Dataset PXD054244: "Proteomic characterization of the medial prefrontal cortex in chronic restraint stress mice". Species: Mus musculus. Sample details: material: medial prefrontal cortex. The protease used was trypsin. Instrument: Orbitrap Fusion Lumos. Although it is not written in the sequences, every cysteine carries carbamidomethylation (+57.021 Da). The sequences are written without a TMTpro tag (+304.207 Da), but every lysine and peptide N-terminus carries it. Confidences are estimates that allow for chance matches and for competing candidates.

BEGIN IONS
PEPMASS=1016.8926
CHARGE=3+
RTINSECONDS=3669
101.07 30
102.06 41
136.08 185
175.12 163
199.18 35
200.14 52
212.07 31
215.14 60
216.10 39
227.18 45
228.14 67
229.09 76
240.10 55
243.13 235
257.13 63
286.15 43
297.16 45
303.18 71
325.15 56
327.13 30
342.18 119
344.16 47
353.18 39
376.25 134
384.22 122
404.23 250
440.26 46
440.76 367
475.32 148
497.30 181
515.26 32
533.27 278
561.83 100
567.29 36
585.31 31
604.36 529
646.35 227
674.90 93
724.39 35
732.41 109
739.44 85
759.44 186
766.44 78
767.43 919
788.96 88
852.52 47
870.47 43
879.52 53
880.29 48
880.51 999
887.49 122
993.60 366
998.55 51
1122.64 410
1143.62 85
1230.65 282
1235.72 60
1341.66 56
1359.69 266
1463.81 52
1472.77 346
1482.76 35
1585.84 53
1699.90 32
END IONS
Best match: AVEYLLELNNIIESQQQLLETQR
Confidence: confident
Formula: C128[13C]7H223N33[15N]2O44
Mass error: +3.1 ppm
Protein match: IQ motif and SEC7 domain-containing protein 2 (Iqsec2, Q5DU25)
Precursor neutral mass: 3047.656 Da
Order not shown by the fragments: none
Ions assigned:
imm Q 101.07
imm E 102.06
imm Y 136.08
y1 175.12
internal LL-CO 199.18
internal LN-CO 200.14
internal LE-CO 215.14
internal SQ 216.10
internal LL 227.18
internal LN 228.14
internal NN 229.09
internal LE 243.13
internal QQ 257.13
y2-NH3 286.15
y2 303.18
internal LNN 342.18
internal SQQ 344.16
b1 376.25
y3 404.23
b2 475.32
y4-H2O 515.26
y4 533.27
b3 604.36
y5 646.35
a4 739.44
y6 759.44
b4 767.43
a5 852.52
y7-NH3 870.47
b5 880.51
y7 887.49
b6 993.60
b7 1122.64
y9 1143.62
y10 1230.65
b8 1235.72
y11 1359.69
b10 1463.81
y12 1472.77
y13 1585.84
y14 1699.90